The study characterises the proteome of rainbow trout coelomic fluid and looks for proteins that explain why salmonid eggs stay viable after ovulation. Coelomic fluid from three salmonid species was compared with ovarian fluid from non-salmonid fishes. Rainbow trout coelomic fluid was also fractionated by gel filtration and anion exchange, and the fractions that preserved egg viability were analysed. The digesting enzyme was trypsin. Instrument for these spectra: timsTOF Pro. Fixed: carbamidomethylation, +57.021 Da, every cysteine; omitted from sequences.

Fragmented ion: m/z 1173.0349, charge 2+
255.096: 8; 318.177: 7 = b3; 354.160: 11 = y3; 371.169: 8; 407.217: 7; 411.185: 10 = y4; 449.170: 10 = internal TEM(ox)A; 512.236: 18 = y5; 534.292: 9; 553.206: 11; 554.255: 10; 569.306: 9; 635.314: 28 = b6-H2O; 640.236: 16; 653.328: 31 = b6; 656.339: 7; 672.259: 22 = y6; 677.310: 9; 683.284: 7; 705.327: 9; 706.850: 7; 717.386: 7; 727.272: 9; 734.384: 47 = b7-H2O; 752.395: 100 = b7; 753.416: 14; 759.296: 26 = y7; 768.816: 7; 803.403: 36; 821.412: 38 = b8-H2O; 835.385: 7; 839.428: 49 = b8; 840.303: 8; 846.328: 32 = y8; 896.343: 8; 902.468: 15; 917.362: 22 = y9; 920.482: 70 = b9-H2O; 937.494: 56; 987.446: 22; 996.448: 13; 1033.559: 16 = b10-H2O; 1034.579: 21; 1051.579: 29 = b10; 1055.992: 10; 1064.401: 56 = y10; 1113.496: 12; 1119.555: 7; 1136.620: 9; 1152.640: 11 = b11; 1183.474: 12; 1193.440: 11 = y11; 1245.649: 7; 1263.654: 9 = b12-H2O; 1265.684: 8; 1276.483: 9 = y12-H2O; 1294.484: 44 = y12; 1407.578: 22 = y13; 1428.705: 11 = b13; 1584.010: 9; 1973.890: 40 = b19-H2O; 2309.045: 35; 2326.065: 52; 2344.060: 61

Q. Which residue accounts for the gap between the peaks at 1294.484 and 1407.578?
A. Taking the difference yields 113.094, in agreement with leucine or isoleucine (L/I), residue mass 113.084.

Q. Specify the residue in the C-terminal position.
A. T, that is, threonine.

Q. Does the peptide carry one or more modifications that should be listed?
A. Yes; oxidation on M13.

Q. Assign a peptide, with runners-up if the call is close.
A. FAVSTFVSVLTEM(ox)ASSCTGFST (0.99)

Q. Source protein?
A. Chromosome 6 open reading frame 58 (C6orf58, A0A674C054, Salmo trutta), residues 342 to 363.

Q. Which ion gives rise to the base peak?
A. m/z: 752.395 | Ion: b7 | Description: the first 7 residues (FAVSTFV), charge 1+